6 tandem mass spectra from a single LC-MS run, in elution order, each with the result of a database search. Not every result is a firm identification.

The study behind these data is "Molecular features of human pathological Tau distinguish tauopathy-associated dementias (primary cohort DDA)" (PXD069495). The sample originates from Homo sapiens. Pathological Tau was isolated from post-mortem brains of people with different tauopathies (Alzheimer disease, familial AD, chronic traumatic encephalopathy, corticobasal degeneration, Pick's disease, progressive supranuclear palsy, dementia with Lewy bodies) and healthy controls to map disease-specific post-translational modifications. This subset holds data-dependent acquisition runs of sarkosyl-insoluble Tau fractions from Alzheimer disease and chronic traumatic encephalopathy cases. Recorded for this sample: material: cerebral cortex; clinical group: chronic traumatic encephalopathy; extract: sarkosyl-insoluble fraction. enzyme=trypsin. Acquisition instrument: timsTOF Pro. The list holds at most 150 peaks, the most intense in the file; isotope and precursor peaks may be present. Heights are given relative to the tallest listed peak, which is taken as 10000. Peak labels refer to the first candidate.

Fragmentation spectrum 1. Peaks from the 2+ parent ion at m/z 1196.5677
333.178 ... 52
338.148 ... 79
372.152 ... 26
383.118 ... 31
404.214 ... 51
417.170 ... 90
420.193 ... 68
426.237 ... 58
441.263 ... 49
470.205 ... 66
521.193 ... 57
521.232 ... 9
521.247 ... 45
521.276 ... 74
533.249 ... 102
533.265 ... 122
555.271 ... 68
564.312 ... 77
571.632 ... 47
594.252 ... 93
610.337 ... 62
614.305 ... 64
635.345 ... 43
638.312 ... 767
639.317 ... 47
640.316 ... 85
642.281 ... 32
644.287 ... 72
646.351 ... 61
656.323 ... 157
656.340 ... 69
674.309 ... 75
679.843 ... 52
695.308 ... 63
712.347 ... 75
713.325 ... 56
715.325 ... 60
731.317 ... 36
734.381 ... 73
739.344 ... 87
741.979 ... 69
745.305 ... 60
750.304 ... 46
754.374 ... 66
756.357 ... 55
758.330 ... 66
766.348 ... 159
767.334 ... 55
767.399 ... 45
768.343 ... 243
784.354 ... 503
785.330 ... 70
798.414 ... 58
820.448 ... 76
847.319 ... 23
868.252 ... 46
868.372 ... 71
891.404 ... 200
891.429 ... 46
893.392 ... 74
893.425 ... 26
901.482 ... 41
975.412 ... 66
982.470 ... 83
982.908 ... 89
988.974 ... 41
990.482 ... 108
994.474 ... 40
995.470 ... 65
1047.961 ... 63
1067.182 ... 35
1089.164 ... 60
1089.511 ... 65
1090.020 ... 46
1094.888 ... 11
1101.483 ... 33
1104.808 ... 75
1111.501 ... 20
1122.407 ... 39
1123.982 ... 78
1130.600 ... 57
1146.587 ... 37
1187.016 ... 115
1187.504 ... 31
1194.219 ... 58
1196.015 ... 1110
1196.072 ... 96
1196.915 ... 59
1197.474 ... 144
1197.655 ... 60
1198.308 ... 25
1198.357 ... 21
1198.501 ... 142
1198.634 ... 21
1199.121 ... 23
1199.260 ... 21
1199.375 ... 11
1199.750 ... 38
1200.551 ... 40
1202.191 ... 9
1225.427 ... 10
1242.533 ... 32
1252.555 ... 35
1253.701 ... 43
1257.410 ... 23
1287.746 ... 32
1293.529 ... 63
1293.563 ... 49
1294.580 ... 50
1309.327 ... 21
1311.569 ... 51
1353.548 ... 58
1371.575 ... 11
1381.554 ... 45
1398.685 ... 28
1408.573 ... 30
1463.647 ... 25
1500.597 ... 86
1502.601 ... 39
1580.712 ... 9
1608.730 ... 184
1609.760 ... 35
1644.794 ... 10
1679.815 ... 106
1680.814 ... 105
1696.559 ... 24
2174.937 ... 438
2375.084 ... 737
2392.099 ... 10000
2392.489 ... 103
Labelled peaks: 2392.099 = prec, 784.354 = b8, 1608.730 = y15, 766.348 = b8-H2O, 1679.815 = y16, 1680.814 = y16 M+1, 533.249 = y4, 417.170 = b4, 982.470 = b10, 695.308 = b7-H2O, 646.351 = y5, 713.325 = b7, 756.357 = y14²⁺, 767.334 = b8-NH3, 404.214 = y3, 994.474 = y9, 642.281 = b6
Peptide matches:
* SQNSPQAAPTSSLESSSSIEQEK: 60%
Neutral mass: 2391.121 Da

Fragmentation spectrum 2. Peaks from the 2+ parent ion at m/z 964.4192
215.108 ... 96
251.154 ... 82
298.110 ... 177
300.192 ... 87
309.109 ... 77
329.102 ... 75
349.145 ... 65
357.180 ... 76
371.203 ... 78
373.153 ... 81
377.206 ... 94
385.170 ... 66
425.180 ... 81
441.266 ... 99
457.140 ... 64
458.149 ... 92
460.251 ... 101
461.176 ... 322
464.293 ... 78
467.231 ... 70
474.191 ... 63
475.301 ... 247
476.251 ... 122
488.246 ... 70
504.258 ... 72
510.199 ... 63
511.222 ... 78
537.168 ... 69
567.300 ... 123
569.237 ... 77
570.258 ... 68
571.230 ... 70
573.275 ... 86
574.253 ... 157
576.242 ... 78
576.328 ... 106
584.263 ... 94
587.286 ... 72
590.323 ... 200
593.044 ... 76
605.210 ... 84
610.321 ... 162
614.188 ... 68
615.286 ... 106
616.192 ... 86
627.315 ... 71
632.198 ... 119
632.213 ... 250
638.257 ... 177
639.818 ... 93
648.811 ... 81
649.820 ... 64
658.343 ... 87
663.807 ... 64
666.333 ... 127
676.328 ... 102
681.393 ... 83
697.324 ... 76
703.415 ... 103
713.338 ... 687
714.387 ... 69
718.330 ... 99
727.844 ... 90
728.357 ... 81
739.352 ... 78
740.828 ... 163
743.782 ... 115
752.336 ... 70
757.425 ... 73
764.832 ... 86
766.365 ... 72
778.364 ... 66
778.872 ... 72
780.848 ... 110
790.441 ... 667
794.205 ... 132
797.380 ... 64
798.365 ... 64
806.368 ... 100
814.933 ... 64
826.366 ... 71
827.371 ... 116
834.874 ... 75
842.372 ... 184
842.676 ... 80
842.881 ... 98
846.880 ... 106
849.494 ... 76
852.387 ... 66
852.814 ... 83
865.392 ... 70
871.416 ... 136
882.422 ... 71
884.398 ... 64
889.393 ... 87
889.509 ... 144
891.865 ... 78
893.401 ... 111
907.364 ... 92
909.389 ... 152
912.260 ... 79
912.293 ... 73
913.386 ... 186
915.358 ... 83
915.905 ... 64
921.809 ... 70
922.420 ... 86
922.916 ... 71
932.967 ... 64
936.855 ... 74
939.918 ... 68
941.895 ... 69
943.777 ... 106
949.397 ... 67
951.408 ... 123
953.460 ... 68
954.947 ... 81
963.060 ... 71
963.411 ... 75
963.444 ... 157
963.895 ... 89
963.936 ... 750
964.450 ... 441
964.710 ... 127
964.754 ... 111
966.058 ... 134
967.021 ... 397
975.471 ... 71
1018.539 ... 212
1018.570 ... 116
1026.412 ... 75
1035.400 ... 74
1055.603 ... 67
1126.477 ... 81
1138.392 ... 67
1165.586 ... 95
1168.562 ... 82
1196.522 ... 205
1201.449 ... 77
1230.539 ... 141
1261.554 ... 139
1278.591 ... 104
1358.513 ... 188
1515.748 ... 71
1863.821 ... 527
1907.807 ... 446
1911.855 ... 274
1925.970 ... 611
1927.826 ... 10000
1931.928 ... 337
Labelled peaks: 1927.826 = prec, 713.338 = y12²⁺, 790.441 = y7, 475.301 = y4, 1018.539 = y9, 590.323 = y5, 842.372 = y14²⁺, 889.509 = y8, 632.198 = b5, 1278.591 = y11-H2O, 703.415 = y6, 842.881 = y14²⁺ M+1, 639.818 = y11-H2O²⁺, 648.811 = y11²⁺, 614.188 = b5-H2O, 1138.392 = b9
Peptide matches:
* DEEEEM(ox)MEVSLDATKR: 50%
* DEEEEMM(ox)EVSLDATKR: 40%
Source protein: Tenascin-R (TNR, Q92752) | Protein positions: 812-827 | Species: Homo sapiens | Neutral mass: 1926.824 Da

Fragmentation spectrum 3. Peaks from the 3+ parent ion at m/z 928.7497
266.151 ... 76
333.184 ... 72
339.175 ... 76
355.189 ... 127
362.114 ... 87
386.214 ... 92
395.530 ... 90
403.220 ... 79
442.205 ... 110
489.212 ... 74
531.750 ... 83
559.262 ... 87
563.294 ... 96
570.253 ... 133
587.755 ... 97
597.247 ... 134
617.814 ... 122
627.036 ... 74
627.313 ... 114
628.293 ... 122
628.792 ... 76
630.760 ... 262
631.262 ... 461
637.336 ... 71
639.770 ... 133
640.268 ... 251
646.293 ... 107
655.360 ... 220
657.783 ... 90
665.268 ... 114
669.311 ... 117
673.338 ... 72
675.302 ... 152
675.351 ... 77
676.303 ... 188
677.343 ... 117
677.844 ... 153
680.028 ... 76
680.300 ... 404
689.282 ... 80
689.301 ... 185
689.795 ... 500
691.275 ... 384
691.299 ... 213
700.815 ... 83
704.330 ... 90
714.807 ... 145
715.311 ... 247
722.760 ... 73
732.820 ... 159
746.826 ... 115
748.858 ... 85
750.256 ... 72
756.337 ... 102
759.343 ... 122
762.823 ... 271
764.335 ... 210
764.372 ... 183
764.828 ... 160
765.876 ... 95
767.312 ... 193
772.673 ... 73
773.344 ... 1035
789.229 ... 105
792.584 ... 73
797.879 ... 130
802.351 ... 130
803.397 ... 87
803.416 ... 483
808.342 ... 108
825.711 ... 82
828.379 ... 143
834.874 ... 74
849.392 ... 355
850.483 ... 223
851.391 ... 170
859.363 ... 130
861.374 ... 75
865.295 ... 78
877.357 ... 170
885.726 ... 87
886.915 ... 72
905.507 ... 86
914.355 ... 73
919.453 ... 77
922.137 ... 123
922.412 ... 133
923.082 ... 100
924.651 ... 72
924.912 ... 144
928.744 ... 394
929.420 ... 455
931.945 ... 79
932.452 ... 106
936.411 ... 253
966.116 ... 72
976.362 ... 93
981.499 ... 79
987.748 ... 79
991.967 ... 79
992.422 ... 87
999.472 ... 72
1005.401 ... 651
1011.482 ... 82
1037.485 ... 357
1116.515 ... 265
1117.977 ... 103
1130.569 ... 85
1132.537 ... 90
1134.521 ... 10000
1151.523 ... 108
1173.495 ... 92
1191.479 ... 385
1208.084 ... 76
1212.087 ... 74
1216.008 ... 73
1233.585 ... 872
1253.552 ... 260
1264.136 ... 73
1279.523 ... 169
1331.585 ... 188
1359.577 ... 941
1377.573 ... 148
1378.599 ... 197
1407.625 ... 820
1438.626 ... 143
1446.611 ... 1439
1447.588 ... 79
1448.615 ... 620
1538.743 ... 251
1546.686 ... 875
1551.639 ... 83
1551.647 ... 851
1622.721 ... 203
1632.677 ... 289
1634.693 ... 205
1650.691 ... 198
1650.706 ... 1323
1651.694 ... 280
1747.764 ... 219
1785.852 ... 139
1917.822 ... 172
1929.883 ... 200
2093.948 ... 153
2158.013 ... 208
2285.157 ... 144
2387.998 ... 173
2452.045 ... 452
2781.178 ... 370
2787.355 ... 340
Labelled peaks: 1134.521 = y11, 1650.706 = b13, 1359.577 = b11-H2O, 1233.585 = y12, 1551.647 = b12, 1407.625 = y13, 1005.401 = b8, 631.262 = b10-NH3²⁺, 2452.045 = b21, 680.300 = b11-H2O²⁺, 928.744 = prec³⁺, 1191.479 = b9, 691.275 = b6, 1037.485 = y10, 849.392 = y8, 1632.677 = b13-H2O, 1116.515 = y11-H2O, 630.760 = b10-H2O²⁺, 936.411 = y9, 1747.764 = b14, 1622.721 = a13, 767.312 = b12-H2O²⁺, 689.301 = b11²⁺, 1917.822 = b16-H2O, 877.357 = b7, 2093.948 = y18, 1377.573 = b11, 924.912 = b15²⁺, 639.770 = b10²⁺, 677.343 = y6, 923.082 = prec-NH3³⁺, 1173.495 = b9-H2O, 704.330 = y13²⁺, 559.262 = y11-NH3²⁺, 339.175 = y6²⁺, 333.184 = y3
Peptide matches:
* KSDC(pam)GEWQWSVC(pam)VPTSGDC(pam)GLGTR: 99%
Chemical formula: C116H178N34O40S3 | Source protein: Pleiotrophin (PTN, P21246) | Protein positions: 44-67 | Species: Homo sapiens | Neutral mass: 2783.227 Da

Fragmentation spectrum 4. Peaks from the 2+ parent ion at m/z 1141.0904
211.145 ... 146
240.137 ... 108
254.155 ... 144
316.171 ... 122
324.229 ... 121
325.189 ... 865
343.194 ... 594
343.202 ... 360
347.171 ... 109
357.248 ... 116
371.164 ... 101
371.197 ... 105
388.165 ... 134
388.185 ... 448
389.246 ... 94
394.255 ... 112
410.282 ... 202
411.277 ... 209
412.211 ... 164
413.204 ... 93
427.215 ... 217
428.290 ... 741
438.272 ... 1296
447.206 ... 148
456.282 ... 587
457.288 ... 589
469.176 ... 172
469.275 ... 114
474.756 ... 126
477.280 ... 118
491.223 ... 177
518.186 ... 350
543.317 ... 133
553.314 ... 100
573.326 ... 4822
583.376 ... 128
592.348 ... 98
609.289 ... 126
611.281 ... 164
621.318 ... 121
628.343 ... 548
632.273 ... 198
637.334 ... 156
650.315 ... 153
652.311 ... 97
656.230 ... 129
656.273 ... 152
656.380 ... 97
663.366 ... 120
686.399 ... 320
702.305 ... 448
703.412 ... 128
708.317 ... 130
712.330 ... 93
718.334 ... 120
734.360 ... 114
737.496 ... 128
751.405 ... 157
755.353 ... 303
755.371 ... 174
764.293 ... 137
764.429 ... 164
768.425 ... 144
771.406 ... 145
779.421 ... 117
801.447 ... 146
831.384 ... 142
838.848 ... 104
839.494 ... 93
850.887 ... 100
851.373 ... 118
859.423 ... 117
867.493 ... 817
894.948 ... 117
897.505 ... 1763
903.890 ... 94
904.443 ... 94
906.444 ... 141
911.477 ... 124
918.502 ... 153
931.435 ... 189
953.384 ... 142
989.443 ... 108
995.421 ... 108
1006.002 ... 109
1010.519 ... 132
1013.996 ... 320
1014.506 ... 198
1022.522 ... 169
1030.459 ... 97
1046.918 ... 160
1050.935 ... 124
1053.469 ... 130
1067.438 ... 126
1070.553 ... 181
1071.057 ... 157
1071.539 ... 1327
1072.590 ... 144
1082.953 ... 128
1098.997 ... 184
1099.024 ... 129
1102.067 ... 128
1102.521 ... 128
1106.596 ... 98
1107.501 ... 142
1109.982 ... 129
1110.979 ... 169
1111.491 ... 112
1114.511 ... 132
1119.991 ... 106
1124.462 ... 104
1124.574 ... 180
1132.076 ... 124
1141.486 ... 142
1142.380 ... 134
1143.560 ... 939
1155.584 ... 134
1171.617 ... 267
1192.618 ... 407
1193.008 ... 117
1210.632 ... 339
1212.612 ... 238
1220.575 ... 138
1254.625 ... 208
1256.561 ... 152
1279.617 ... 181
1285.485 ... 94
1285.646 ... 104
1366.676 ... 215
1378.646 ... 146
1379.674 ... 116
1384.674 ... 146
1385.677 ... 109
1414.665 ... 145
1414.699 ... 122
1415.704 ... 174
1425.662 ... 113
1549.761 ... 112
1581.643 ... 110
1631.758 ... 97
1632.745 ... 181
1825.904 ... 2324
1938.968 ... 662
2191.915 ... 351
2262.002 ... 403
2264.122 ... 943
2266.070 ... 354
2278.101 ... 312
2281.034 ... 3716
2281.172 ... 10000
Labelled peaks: 2281.172 = prec, 573.326 = y5, 1825.904 = y16, 897.505 = y8, 1071.539 = y9, 438.272 = b5-H2O, 325.189 = b4-H2O, 867.493 = b9, 428.290 = a5, 1938.968 = y17, 343.194 = b4, 456.282 = b5, 1192.618 = b12-H2O, 1210.632 = b12, 686.399 = y6, 427.215 = int. PSLE, 1366.676 = b13-H2O, 1415.704 = y12 M+1, 751.405 = b8-NH3, 1384.674 = b13, 768.425 = b8, 1132.076 = prec-H2O²⁺, 1414.699 = y12, 1385.677 = b13 M+1, 1285.646 = y11, 389.246 = y3, 904.443 = y16-H2O²⁺, 839.494 = a9
Peptide matches:
* AALSLPTNVEDVC(pam)PNIPSLEK: 90%
Chemical formula: C99H165N25O34S | Source protein: Ryanodine receptor 2 (RYR2, Q92736) | Protein positions: 3193-3213 | Species: Homo sapiens | Neutral mass: 2280.166 Da

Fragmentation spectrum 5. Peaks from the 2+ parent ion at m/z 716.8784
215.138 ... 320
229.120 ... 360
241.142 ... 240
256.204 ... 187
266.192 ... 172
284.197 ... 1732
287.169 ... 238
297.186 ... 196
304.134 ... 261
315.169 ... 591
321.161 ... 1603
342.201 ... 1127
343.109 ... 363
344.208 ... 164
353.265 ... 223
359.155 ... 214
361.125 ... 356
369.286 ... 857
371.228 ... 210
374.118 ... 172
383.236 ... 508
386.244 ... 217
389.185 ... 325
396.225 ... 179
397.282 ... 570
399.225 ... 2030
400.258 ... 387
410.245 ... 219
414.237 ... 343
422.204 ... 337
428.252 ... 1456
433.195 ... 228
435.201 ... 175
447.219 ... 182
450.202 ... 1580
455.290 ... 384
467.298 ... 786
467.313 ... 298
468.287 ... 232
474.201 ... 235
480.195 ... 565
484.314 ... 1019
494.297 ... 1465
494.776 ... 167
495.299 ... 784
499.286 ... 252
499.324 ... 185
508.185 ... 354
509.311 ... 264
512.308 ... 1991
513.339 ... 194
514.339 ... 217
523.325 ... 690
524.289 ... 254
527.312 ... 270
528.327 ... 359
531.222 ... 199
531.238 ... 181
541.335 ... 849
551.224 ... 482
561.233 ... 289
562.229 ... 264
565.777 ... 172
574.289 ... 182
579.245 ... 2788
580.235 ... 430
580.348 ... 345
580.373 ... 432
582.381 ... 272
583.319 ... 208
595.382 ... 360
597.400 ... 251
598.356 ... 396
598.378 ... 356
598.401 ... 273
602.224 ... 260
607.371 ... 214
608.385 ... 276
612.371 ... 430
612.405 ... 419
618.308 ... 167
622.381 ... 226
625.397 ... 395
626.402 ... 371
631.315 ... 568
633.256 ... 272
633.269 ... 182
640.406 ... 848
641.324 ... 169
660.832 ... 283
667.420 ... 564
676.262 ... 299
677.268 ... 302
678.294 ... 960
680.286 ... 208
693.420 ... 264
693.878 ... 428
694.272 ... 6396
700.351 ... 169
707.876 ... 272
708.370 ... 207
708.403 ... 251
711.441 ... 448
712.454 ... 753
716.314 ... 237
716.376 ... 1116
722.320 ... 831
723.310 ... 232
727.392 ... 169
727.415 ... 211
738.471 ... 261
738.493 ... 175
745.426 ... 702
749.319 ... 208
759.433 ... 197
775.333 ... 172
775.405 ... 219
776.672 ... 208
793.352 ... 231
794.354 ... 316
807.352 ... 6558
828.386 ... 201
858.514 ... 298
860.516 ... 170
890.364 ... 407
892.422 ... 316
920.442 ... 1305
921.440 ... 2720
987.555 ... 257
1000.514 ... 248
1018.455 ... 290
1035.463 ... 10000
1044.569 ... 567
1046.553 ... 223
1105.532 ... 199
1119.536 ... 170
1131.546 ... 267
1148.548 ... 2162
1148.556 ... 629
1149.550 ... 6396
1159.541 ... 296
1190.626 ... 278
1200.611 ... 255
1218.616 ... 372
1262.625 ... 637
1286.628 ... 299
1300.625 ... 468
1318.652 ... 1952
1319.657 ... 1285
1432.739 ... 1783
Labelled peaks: 428.252 = b5, 541.335 = b6, 640.406 = b7, 722.320 = y6, 523.325 = b6-H2O, 1262.625 = y12, 315.169 = b4, 1044.569 = b11, 711.441 = b8, 612.405 = a7, 400.258 = a5, 1218.616 = b12, 389.185 = y3, 215.138 = y2, 892.422 = y8, 858.514 = b9, 1190.626 = a12, 707.876 = prec-H2O²⁺, 693.420 = b8-H2O, 987.555 = b10, 1200.611 = b12-H2O, 287.169 = a4, 793.352 = y7, 622.381 = b7-H2O, 410.245 = b5-H2O, 513.339 = a6, 775.333 = y7-H2O
Peptide matches:
* LGGSLIVAFEGC(pam)PV: 90%
Chemical formula: C65H105N15O19S | Source protein: Destrin (DSTN, P60981) | Protein positions: 152-165 | Species: Homo sapiens | Neutral mass: 1431.742 Da
Another precursor seems to contribute: LGILDLLDEEC(pam)K (2+, m/z 716.38): 284.197 = b3, 321.161 = y2, 397.282 = b4, 450.202 = y3, 512.308 = b5, 579.245 = y4, 625.397 = b6, 694.272 = y5, 807.352 = y6, 920.442 = y7, 1035.463 = y8, 1148.556 = y9, 1318.652 = y11

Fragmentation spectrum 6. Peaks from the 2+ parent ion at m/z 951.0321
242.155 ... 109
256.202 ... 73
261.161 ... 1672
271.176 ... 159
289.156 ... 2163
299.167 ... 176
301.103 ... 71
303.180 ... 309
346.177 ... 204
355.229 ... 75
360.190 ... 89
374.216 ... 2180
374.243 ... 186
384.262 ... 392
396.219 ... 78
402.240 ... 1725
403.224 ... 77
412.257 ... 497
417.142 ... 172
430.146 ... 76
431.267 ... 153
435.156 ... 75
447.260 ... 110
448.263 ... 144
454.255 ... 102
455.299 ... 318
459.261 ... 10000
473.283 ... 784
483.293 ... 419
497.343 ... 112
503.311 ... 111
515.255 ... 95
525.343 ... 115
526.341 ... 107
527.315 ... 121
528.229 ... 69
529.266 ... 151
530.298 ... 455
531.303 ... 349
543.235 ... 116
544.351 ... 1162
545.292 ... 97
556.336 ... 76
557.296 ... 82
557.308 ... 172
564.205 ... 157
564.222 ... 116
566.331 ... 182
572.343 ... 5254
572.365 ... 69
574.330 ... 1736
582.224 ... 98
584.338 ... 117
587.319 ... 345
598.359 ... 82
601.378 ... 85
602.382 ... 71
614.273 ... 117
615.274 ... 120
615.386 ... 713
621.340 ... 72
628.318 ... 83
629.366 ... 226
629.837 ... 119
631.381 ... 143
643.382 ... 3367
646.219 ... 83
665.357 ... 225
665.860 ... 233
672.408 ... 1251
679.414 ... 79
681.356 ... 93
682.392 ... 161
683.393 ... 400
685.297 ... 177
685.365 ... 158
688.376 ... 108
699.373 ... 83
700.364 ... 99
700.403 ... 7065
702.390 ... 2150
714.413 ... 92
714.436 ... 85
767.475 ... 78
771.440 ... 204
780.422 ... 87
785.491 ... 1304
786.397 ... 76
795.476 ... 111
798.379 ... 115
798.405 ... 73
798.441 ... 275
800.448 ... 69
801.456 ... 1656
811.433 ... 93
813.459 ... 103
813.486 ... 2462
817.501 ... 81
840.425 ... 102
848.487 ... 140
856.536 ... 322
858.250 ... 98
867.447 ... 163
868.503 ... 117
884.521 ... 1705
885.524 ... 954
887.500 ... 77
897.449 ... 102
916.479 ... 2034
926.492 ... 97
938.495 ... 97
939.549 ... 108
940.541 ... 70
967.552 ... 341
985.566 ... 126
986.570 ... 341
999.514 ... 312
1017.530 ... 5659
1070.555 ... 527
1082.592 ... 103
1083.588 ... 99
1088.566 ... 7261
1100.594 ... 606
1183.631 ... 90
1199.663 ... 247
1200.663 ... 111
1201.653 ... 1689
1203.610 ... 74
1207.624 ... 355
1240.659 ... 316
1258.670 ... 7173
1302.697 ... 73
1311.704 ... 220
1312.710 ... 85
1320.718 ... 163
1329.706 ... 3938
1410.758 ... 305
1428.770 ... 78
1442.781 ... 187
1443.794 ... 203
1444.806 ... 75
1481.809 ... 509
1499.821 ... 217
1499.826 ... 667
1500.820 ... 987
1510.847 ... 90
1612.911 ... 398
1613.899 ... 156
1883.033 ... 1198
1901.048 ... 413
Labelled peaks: 459.261 = y5, 1088.566 = b9, 700.403 = y7, 813.486 = y8, 1201.653 = b10, 1070.555 = b9-H2O, 1901.048 = prec, 587.319 = y6, 682.392 = y7-H2O, 795.476 = y8-H2O, 1183.631 = b10-H2O
Peptide matches:
* (ac)-MVVM(ox)NSLRVILQASPGK: 70%
* (ac)-M(ox)VVMNSLRVILQASPGK: 10%
Source protein: Carbonic anhydrase 5B, mitochondrial (CA5B, Q9Y2D0) | Protein positions: 1-17 | Species: Homo sapiens | Neutral mass: 1900.050 Da